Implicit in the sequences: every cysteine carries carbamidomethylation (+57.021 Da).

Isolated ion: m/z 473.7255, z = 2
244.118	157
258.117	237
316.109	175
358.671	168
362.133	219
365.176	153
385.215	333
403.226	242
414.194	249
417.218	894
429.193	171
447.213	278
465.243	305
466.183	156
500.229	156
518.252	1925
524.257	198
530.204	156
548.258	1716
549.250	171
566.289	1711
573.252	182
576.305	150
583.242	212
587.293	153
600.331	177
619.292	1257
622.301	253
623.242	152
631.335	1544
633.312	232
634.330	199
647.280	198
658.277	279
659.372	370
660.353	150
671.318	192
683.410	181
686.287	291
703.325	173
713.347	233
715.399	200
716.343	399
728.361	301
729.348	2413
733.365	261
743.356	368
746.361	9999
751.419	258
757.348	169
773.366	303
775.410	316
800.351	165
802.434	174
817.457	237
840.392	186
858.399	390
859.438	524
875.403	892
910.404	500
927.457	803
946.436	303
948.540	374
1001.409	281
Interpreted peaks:
m/z 447.213: y4
m/z 518.252: y5
m/z 631.335: y6
m/z 746.361: y7
m/z 875.403: y8
m/z 316.109: b3
m/z 429.193: b4
m/z 500.229: b5
m/z 728.361: y7-H2O
m/z 365.176: y7-NH3²⁺
m/z 946.436: prec
m/z 414.194: internal-DLAN
Proposed sequence: AEDLANDAK
Certainty: high
Mods: none | Mass error: -4.1 ppm | Matched intensity: 45% | Backbone bonds with an ion: 5 of 8 | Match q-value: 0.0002 | Source protein: Calcofluor white hypersensitive protein (PDIGIT_LOCUS6567, A0A9W4UCR2) | Species: Periconia digitata | Measured neutral mass: 945.436 Da

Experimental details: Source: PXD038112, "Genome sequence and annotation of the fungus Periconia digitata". The biological material was derived from Periconia digitata. Recorded for this sample: strain: Y3 (CNCM I-4278); material: mycelium. Digested with trypsin. What were the spectra measured on? timsTOF Pro.